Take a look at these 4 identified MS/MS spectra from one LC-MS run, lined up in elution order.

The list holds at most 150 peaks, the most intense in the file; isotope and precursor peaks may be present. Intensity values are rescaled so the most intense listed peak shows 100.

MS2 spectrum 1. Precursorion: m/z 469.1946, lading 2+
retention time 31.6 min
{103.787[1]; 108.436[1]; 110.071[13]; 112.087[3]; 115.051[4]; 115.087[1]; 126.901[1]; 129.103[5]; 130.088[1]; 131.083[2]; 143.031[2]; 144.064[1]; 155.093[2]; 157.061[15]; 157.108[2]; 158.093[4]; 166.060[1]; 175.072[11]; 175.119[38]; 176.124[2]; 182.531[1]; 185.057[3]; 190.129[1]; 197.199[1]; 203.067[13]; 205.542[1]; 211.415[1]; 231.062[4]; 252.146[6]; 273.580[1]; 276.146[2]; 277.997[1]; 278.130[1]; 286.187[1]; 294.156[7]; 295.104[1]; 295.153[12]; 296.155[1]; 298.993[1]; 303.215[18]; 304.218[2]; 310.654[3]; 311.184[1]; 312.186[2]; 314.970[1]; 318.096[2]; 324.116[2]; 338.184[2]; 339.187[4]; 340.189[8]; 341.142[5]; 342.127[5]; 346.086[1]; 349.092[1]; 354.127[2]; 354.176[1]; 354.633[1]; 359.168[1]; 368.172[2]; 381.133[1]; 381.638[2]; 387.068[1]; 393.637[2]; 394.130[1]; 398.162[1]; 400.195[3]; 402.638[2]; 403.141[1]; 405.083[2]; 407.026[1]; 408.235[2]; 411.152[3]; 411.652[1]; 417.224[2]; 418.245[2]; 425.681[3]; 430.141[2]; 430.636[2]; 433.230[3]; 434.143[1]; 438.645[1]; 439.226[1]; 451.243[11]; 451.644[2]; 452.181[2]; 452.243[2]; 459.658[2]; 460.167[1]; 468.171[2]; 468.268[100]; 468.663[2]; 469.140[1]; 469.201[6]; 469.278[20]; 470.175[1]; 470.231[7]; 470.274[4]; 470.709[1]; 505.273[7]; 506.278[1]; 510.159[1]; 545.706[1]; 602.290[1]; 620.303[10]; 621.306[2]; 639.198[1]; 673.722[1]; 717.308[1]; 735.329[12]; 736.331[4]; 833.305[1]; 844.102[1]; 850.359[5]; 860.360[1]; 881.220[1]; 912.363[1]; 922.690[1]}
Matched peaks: 112.09 imm R-NH3; 157.11 y1-H2O; 158.09 y1-NH3; 175.07 a2; 175.12 y1; 176.12 y1 13C; 185.06 b2-H2O; 203.07 b2; 231.06 internal DD; 286.19 y2-NH3; 303.22 y2; 304.22 y2 13C; 310.65 y5^2; 318.10 b3; 346.09 internal DDD; 359.17 y6-H2O^2; 368.17 y6^2; 418.25 y3; 425.68 y7^2; 469.20 parent^2; 505.27 y4; 506.28 y4 13C; 602.29 y5-H2O; 620.30 y5; 621.31 y5 13C; 735.33 y6; 736.33 y6 13C; 850.36 y7
Candidate peptides: {"SDDDSDKR": "near certain"}

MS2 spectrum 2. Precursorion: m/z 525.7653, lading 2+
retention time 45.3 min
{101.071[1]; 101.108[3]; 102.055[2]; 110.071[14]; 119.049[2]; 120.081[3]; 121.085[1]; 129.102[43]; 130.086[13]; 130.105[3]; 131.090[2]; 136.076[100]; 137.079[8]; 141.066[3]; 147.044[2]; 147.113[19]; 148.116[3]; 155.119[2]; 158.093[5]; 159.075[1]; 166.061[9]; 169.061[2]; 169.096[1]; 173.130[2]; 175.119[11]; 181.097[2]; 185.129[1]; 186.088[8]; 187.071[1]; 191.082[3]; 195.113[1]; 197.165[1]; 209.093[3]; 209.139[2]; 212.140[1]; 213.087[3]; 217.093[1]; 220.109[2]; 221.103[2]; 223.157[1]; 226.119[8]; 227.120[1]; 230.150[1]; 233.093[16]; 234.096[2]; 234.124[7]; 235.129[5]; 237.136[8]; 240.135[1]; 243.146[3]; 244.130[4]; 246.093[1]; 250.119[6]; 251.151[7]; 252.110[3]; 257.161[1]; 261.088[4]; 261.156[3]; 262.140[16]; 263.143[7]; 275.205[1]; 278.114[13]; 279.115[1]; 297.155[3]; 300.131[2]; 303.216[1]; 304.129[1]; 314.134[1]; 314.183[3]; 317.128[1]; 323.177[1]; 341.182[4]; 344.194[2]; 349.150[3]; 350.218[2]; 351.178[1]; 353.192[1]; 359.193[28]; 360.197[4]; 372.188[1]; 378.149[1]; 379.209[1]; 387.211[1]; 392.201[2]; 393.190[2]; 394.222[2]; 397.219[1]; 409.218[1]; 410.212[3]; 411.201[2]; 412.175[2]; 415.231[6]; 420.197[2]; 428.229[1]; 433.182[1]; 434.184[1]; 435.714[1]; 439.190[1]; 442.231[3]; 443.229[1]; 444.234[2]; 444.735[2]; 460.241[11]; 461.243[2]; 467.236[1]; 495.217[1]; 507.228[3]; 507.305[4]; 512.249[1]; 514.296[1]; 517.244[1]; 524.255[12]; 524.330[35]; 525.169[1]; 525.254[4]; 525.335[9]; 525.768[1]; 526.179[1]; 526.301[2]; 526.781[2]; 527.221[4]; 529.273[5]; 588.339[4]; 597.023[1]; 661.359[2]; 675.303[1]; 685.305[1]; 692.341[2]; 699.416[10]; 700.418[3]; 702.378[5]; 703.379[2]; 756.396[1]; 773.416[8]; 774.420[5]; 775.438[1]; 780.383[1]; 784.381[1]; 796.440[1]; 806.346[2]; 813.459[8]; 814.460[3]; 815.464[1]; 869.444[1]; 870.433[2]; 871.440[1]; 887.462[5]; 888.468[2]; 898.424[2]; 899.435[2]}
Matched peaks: 101.11 imm K; 129.10 y1-H2O; 130.09 y1-NH3; 130.11 y1-H2O 13C; 131.09 y1-NH3 13C; 136.08 imm Y; 137.08 imm Y 13C; 147.11 y1; 148.12 y1 13C; 158.09 internal NA-CO; 186.09 internal NA; 212.14 internal KT-H2O; 213.09 internal PD; 230.15 internal KT; 243.15 internal NK; 244.13 y2-H2O; 250.12 a2; 261.09 b2-NH3; 262.14 y2; 263.14 y2 13C; 278.11 b2; 279.12 b2 13C; 300.13 internal NAN; 314.13 internal TPD; 314.18 internal ANK; 341.18 y3-H2O; 344.19 internal NKT; 349.15 b3; 359.19 y3; 360.20 y3 13C; 387.21 y7^2; 415.23 internal ANKT; 428.23 internal NANK; 442.23 y4-H2O; 444.23 y8^2; 444.74 y8^2 13C; 460.24 y4; 461.24 y4 13C; 525.77 parent^2; 588.34 y5; 692.34 b6; 702.38 y6; 703.38 y6 13C; 756.40 y7-NH3; 773.42 y7; 774.42 y7 13C; 869.44 y8-H2O; 870.43 y8-NH3; 871.44 y8-NH3 13C; 887.46 y8; 888.47 y8 13C
Candidate peptides: {"YNANKTPDK": "near certain"}

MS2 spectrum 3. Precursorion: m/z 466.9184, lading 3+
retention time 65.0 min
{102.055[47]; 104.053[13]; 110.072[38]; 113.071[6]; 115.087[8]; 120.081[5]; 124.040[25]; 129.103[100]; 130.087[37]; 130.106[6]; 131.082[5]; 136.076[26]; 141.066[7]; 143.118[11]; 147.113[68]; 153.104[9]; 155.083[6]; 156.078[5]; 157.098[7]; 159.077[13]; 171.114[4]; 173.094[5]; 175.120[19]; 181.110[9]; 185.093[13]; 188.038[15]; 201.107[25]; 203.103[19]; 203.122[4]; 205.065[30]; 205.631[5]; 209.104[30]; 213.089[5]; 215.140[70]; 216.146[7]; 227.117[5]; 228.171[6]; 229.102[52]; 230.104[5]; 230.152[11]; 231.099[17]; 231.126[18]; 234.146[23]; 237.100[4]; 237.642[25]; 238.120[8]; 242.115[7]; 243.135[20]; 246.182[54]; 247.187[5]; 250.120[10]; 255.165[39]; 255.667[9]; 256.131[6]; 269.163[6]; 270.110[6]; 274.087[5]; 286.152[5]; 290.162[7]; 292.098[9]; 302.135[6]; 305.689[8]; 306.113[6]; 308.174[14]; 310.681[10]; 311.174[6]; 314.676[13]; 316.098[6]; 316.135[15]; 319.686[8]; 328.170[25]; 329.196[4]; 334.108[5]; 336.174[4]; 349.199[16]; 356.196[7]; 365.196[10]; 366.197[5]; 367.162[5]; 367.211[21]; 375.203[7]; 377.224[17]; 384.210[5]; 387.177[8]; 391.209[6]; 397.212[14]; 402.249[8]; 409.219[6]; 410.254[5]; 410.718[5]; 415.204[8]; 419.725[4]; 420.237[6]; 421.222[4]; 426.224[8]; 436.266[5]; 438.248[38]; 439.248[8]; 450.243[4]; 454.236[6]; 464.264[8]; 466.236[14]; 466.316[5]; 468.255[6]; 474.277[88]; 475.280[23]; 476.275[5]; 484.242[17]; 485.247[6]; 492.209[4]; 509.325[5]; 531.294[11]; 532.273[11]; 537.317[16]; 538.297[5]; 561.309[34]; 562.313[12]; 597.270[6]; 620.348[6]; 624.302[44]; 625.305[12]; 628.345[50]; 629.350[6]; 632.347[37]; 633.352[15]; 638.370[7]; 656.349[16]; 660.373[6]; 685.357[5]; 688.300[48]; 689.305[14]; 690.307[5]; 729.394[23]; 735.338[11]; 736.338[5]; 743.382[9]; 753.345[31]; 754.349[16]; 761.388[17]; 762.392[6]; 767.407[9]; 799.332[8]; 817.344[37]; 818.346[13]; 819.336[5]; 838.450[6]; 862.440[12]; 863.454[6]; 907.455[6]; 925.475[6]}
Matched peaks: 102.06 imm E; 104.05 imm M; 110.07 imm H; 129.10 y1-H2O; 130.09 y1-NH3; 130.11 y1-H2O 13C; 147.11 y1; 228.17 y2-H2O; 230.15 b2; 237.64 y4^2; 238.12 internal ASP-H2O; 246.18 y2; 247.19 y2 13C; 256.13 internal ASP; 269.16 b5^2; 302.14 internal TEA; 308.17 internal HAV; 310.68 b6-H2O^2; 311.17 b6-NH3^2; 316.14 internal SPM; 319.69 b6^2; 328.17 internal PMV; 349.20 b3-H2O; 367.21 b3; 375.20 b7-H2O^2; 377.22 y3; 384.21 b7^2; 409.22 internal HAVT; 410.25 a4; 410.72 b8-H2O^2; 415.20 internal SPMV; 419.73 b8^2; 420.24 b4-H2O; 421.22 b4-NH3; 436.27 internal KHAV; 438.25 b4; 439.25 b4 13C; 454.24 b9-H2O^2; 474.28 y4; 475.28 y4 13C; 509.33 a5; 537.32 b5; 561.31 y5; 562.31 y5 13C; 632.35 y6; 633.35 y6 13C; 638.37 b6; 743.38 y7-H2O; 761.39 y7; 762.39 y7 13C; 767.41 b7; 838.45 b8; 862.44 y8; 925.48 b9
Candidate peptides: {"TKHAVTEASPMVK": "near certain"}

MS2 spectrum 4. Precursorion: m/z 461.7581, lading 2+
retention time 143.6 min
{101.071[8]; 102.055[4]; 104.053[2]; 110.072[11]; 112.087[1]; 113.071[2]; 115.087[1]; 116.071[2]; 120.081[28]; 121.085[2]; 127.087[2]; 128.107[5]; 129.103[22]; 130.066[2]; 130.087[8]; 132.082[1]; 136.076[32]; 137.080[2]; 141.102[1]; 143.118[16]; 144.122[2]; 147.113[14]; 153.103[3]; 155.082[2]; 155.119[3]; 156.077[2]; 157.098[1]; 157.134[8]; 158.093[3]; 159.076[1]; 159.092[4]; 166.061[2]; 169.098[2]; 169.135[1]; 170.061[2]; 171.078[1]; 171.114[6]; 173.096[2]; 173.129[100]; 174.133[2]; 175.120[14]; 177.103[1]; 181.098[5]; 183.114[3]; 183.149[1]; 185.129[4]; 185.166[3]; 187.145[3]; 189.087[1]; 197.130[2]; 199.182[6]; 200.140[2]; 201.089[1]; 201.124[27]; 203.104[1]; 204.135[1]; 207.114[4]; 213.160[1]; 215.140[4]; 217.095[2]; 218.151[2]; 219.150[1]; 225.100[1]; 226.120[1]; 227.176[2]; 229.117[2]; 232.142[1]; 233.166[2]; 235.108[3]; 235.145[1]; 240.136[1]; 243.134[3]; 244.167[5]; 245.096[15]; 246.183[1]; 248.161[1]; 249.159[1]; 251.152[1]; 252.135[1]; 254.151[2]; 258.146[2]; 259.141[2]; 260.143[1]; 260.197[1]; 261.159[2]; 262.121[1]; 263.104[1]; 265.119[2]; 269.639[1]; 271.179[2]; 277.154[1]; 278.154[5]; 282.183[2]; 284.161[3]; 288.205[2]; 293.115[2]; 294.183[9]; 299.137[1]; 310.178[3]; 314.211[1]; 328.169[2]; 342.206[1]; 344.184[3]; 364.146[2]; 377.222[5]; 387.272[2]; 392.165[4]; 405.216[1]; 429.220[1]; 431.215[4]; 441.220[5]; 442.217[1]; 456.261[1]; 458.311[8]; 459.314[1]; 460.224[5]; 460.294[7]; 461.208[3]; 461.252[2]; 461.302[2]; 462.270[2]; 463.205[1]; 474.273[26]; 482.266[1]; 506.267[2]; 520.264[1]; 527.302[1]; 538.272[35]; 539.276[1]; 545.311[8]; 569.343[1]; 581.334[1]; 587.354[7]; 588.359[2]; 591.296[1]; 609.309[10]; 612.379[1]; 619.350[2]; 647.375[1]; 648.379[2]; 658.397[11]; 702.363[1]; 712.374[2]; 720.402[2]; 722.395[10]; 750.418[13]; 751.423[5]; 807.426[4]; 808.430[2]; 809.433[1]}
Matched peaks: 104.05 imm M; 120.08 imm F; 121.09 imm F 13C; 129.10 y1-H2O; 130.09 y1-NH3; 147.11 y1; 173.13 a2; 174.13 a2 13C; 183.11 b2-H2O; 201.12 b2; 269.64 y4^2; 277.15 y2-NH3; 282.18 internal LAP; 294.18 y2; 314.21 b3; 377.22 y3-CH4SO; 392.17 internal PM[+15.9949]F; 429.22 internal LAPM[+15.9949]; 441.22 y3; 463.21 internal APM[+15.9949]F; 474.27 y4-CH4SO; 520.26 y4-H2O; 538.27 y4; 539.28 y4 13C; 545.31 y5-CH4SO; 609.31 y5; 658.40 y6-CH4SO; 722.40 y6
Candidate peptides: {"TVLAPM[+15.9949]FK": "near certain"}

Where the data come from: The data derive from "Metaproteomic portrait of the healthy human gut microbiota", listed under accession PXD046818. Re-analysis of ten public label-free fecal metaproteomics datasets from healthy adults across several countries, aiming to define core and variable gut microbial functions and taxon contributions to metabolic pathways. Results are rank-based or averaged across datasets because preparation and analytical methods differ. Sample conditions: organism: human gut metagenome; material: feces; clinical group: healthy. Digestion was done with trypsin. MS/MS on orbitrap, fragmentation by HCD.